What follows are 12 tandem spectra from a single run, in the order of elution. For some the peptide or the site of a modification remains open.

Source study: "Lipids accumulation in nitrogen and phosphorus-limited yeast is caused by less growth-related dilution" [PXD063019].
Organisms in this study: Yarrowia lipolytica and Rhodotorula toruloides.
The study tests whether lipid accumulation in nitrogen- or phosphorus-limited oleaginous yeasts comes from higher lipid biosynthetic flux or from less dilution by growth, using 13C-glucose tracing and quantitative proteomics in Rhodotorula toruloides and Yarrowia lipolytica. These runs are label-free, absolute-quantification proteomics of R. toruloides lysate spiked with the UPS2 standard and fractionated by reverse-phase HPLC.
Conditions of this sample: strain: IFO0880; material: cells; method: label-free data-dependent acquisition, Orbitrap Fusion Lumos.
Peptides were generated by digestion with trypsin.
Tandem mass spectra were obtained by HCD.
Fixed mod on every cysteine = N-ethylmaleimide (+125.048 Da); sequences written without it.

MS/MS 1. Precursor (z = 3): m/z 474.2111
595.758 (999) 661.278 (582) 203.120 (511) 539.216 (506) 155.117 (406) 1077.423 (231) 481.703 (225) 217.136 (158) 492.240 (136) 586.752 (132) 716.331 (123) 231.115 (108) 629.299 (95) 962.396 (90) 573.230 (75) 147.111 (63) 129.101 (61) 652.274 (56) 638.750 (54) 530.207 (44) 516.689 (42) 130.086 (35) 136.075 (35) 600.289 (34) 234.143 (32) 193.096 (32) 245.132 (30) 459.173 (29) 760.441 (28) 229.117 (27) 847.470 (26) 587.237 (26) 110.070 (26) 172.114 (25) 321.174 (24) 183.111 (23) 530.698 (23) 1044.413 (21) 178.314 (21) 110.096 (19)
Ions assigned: 492.240 is y5, 586.752 is y10++, 716.331 is y7, 629.299 is y6, 147.111 is y1, 129.101 is y1-H2O, 530.207 is y9++, 130.086 is y1-NH3, 234.143 is y2, 110.070 is imm(H), 321.174 is y3, 183.111 is b2-CH4SO
Possible peptides:
1) VM[Oxidation]IDCSHGNSSK picked at isotope +2 (confidence 0.90)

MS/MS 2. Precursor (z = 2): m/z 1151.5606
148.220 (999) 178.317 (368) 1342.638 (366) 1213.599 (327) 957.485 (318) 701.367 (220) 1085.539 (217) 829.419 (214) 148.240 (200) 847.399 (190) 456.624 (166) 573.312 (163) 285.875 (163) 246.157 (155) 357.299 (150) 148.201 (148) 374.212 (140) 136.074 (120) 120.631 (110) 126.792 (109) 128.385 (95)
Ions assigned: 1342.638 is y11, 1213.599 is y10, 957.485 is y8, 701.367 is y6, 1085.539 is y9, 829.419 is y7, 847.399 is b7, 573.312 is y5, 246.157 is y2, 374.212 is y3, 136.074 is imm(Y)
Possible peptides:
1) VAYEQQQLQ[Deamidated]QQQQQAQQAR (confidence 0.85)
2) another sequence or form (confidence 0.15)

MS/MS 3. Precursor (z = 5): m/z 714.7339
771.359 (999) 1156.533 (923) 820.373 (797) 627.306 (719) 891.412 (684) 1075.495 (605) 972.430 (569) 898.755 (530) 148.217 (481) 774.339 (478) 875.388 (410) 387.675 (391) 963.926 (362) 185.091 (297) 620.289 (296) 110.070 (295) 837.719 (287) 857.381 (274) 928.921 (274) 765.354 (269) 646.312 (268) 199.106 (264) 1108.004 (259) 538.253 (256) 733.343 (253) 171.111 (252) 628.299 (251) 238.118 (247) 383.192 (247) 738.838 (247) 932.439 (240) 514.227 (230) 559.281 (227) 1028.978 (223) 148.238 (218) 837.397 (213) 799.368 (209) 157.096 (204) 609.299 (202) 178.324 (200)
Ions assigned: 771.359 is y24+++, 1156.533 is b11, 820.373 is y8, 627.306 is b6, 891.412 is y9, 1075.495 is y11, 972.430 is b9, 898.755 is y28+++, 774.339 is b7, 875.388 is b8, 387.675 is b7++, 963.926 is y20-NH3++, 185.091 is int PS, 620.289 is b12-H2O++, 110.070 is imm(H), 857.381 is b8-H2O, 928.921 is y19++, 646.312 is y6, 199.106 is int TP, 1108.004 is y23++, 538.253 is y11++, 733.343 is y7, 171.111 is int TP-CO, 628.299 is y6-H2O, 383.192 is int TPSP, 932.439 is y29+++, 514.227 is b5, 559.281 is y5, 1028.978 is y21++, 837.397 is y26+++, 157.096 is int PS-CO, 609.299 is b6-H2O
Possible peptides:
1) HTSSTLM[Oxidation]TPSPTPSALSSSPAHTSNPSASSSSSHTK picked at isotope +1 (confidence 0.90)
Protein match: BY PROTMAP: gi|472583726|gb|EMS21350.1| mitochondrial carrier protein, family 25 [Rhodosporidium toruloides NP11] gi|647403222|emb|CDR49364.1| RHTO0S26e00254g1_1 [Rhodosporidium toruloides] (FGENESH: predicted gene_4.140, A0A0K3CC76)
Residues: 123-158

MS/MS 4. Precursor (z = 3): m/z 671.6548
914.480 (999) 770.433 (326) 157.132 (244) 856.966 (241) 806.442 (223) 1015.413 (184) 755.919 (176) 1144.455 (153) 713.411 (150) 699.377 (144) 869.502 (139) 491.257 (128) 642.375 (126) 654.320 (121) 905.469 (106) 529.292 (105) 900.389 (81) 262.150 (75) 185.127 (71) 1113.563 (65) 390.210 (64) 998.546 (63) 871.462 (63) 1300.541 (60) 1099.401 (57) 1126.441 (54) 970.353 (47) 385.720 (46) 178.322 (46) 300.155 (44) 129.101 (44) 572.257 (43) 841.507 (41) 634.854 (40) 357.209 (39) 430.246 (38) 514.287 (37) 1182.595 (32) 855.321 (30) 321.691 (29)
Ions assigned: 491.257 is y4, 654.320 is y5, 262.150 is y2, 390.210 is y3, 1126.441 is y8
Possible peptides:
1) RM[Oxidation]LQLAGVEDCYTQSR picked at isotope +2 (confidence 0.75)
2) another sequence or form (confidence 0.25)

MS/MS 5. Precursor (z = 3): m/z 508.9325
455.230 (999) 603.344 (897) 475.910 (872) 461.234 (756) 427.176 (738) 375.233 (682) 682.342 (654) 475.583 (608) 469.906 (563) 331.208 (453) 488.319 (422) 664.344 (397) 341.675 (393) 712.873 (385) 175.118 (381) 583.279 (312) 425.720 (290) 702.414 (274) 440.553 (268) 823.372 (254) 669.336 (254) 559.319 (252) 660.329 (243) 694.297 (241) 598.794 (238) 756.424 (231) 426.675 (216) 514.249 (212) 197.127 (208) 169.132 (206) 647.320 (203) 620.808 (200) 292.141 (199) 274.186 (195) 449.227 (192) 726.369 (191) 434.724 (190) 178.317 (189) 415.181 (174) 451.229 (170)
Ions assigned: 603.344 is y5, 475.910 is y13+++, 375.233 is y3, 488.319 is y4, 175.118 is y1, 702.414 is y6, 823.372 is b8, 197.127 is b2, 169.132 is a2, 274.186 is y2
Possible peptides:
1) VPTTDVSVVDLTVR with an aluminium ion in place of three protons (+23.958 Da); the site is not settled (confidence 0.90)

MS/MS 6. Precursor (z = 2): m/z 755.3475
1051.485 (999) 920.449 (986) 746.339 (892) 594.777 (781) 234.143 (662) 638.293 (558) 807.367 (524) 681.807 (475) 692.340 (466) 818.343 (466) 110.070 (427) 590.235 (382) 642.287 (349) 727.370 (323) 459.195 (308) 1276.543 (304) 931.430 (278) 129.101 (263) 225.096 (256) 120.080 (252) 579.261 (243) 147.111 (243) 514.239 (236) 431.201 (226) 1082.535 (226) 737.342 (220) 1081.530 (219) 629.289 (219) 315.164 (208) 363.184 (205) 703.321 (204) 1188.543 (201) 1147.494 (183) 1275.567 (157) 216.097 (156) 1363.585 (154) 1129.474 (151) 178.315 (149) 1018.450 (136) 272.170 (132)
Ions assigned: 1051.485 is y9, 920.449 is y8, 746.339 is precursor-H2O++, 594.777 is y10++, 234.143 is y2, 638.293 is y11++, 807.367 is y7, 681.807 is y12++, 692.340 is y6, 818.343 is b7, 110.070 is imm(H), 590.235 is b5, 459.195 is b4, 1276.543 is b11, 931.430 is b8, 129.101 is y1-H2O, 225.096 is int SH, 120.080 is imm(F), 579.261 is y5, 147.111 is y1, 431.201 is a4, 629.289 is y11-H2O++, 363.184 is y3, 703.321 is b6, 1188.543 is y10, 1147.494 is b10, 1275.567 is y11, 1363.585 is b12, 1018.450 is b9
Possible peptides:
1) FSSHMLDLSEESK (confidence 0.99)

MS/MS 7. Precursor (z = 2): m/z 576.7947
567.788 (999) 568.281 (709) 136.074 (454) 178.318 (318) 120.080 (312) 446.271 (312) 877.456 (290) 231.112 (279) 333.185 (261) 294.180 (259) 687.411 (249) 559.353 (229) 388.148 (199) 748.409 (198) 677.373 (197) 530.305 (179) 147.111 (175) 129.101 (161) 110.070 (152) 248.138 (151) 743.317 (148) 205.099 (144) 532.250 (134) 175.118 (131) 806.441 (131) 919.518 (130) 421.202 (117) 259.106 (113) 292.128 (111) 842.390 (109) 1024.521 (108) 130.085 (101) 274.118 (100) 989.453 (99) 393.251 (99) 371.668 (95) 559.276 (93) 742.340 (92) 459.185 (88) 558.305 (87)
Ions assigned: 567.788 is precursor-H2O++, 568.281 is precursor-NH3++, 120.080 is imm(F), 877.456 is y7, 294.180 is y2, 388.148 is b3-NH3, 748.409 is y6, 677.373 is y5, 530.305 is y4, 147.111 is y1, 129.101 is y1-H2O, 110.070 is imm(H), 248.138 is a2, 743.317 is b6-NH3, 421.202 is b7-H2O++, 259.106 is b2-NH3, 1024.521 is y8, 130.085 is y1-NH3, 989.453 is b8-NH3, 393.251 is y3, 371.668 is b6-H2O++, 459.185 is b4-NH3
Possible peptides:
1) QFEAFHVFK (confidence 0.99)

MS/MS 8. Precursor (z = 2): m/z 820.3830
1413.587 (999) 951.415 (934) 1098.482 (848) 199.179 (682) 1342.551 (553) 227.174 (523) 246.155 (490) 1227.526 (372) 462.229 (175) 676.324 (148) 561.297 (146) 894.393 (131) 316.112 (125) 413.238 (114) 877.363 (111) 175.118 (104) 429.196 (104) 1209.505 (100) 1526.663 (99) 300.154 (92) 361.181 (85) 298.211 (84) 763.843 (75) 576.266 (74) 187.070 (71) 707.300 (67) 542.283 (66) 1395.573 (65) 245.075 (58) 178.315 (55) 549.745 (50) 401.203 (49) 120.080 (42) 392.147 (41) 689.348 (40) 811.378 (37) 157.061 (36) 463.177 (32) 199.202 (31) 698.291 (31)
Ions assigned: 1413.587 is y12, 951.415 is y8, 1098.482 is y9, 199.179 is a2, 1342.551 is y11, 227.174 is b2, 246.155 is y2, 1227.526 is y10, 462.229 is y4, 676.324 is y6, 561.297 is y5, 894.393 is y7, 316.112 is int ADE, 413.238 is b4, 877.363 is y7-NH3, 175.118 is y1, 429.196 is int LADE, 1209.505 is y10-H2O, 1526.663 is y13, 300.154 is int LAD, 361.181 is y3, 298.211 is b3, 763.843 is y13++, 187.070 is int AD, 707.300 is y12++, 542.283 is b5, 1395.573 is y12-H2O, 245.075 is int DE, 549.745 is y9++, 120.080 is imm(F), 392.147 is int DEF, 689.348 is b6, 811.378 is precursor-H2O++, 698.291 is y12-H2O++
Possible peptides:
1) ILADEFGW[Dioxidation]DVTDAR (confidence 0.90)

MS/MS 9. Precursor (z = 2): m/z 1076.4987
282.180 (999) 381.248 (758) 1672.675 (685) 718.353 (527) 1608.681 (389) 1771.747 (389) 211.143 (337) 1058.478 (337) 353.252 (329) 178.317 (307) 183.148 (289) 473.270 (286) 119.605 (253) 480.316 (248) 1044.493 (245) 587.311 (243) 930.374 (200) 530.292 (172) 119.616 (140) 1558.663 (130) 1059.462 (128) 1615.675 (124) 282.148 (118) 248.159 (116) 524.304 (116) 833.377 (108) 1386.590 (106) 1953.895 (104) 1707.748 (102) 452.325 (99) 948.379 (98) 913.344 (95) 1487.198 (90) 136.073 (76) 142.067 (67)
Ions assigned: 282.180 is b3, 381.248 is b4, 1672.675 is y15, 1608.681 is y15-CH4SO, 1771.747 is y16, 211.143 is b2, 353.252 is a4, 183.148 is a2, 480.316 is b5, 1044.493 is precursor-CH4SO++, 1615.675 is y14, 248.159 is y2, 524.304 is y4, 1386.590 is y11, 1707.748 is y16-CH4SO, 452.325 is a5, 136.073 is imm(Y)
Possible peptides:
1) PLAVVGGGDSACEEAM[Oxidation]YLTK (confidence 0.90)

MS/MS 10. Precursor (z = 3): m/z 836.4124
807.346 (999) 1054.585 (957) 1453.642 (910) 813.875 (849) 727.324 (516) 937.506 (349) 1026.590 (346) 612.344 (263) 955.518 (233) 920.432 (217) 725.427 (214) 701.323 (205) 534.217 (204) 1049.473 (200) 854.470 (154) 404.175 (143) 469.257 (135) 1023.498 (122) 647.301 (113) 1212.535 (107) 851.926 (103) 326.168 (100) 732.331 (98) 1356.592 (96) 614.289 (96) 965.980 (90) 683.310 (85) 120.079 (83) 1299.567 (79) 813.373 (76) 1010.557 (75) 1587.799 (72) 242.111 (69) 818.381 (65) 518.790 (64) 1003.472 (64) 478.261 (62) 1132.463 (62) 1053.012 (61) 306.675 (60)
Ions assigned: 1054.585 is b9, 937.506 is b8-H2O, 1026.590 is a9, 612.344 is b5, 955.518 is b8, 725.427 is b6, 534.217 is int PGSYE, 854.470 is b7, 469.257 is b8-H2O++, 647.301 is int PGSYEL, 1587.799 is b14, 242.111 is int PGS, 518.790 is b9-H2O++, 478.261 is b8++, 306.675 is b5++
Possible peptides:
1) RENIVIETVPGSYELPM[Oxidation]ACSR picked at isotope +2 (confidence 0.75)
2) another sequence or form (confidence 0.25)

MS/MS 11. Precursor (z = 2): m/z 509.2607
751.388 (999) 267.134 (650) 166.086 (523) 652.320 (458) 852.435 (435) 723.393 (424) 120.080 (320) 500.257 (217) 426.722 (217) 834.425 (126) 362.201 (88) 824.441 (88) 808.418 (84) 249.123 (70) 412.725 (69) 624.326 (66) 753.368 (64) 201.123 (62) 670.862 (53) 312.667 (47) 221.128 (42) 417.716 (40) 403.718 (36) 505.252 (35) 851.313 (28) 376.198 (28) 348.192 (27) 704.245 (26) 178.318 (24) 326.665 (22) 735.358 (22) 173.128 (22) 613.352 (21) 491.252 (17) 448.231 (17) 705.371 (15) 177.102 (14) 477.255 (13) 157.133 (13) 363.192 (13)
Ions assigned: 751.388 is b7, 267.134 is y2, 166.086 is y1, 652.320 is b6, 852.435 is b8, 723.393 is a7, 120.080 is imm(F), 500.257 is precursor-H2O++, 426.722 is b8++, 834.425 is b8-H2O, 824.441 is a8, 249.123 is y2-H2O, 624.326 is a6, 201.123 is int VT, 417.716 is b8-H2O++, 505.252 is b5, 376.198 is b7++, 348.192 is y3-H2O, 326.665 is b6++, 173.128 is int VT-CO, 448.231 is b4, 477.255 is a5
Possible peptides:
1) SRGFGFVTF (confidence 0.99)

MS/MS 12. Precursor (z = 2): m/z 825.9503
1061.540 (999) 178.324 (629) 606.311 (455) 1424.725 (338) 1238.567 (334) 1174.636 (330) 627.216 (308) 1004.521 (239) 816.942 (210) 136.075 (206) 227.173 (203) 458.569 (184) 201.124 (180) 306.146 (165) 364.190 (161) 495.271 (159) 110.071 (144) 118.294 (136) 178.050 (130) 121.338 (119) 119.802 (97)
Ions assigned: 1061.540 is y11, 606.311 is y6, 1424.725 is y14, 1174.636 is y12, 1004.521 is y10, 816.942 is precursor-H2O++, 136.075 is imm(Y), 227.173 is b2, 201.124 is int LS
Possible peptides:
1) LLSYLGDLAVN[Deamidated]GSSIK (confidence 0.80)
2) another sequence or form (confidence 0.20)